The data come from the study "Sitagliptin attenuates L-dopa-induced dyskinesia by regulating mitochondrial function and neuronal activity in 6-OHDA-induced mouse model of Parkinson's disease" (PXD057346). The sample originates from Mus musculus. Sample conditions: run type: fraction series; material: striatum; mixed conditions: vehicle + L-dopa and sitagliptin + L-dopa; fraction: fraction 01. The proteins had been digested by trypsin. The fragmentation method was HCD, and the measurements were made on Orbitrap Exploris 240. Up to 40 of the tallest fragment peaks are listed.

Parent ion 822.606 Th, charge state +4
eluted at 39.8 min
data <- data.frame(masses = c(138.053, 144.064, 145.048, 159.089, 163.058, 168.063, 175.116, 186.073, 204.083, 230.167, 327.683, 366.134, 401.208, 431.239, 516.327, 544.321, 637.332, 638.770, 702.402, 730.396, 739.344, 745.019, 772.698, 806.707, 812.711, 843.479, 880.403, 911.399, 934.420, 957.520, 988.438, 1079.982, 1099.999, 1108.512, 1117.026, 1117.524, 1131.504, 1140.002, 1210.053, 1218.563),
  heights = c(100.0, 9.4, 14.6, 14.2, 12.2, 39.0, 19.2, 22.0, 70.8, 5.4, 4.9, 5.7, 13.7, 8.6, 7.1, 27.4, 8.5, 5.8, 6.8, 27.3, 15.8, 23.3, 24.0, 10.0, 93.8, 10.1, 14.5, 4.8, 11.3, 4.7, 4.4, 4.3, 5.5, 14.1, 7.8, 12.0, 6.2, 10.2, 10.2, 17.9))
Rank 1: (tmt)-GGSLWLNC(cam)STNC(cam)PRPER carrying about 1054 Da of N-glycan of unsettled composition, probability 0.90
Precursor neutral mass: 3286.395 Da
Peaks accounted for:
ion	m/z
HexNAc fragment	138.053
HexNAc fragment	144.064
imm. W	159.089
HexNAc-2H2O	168.063
y1	175.116
HexNAc-H2O	186.073
HexNAc	204.083
tag ion	230.167
y5^2	327.683
HexHexNAc	366.134
y3	401.208
b3	431.239
a4	516.327
b4	544.321
y5-NH3	637.332
y10^2	638.770
a5	702.402
b5	730.396
Y0^3	745.019
Y1^3	812.711
b6	843.479
Y2^3	880.403
y7-NH3	911.399
Y3^3	934.420
b7	957.520
Y4^3	988.438
Y0^2	1117.026
Y0^2 13C	1117.524
Y1^2	1218.563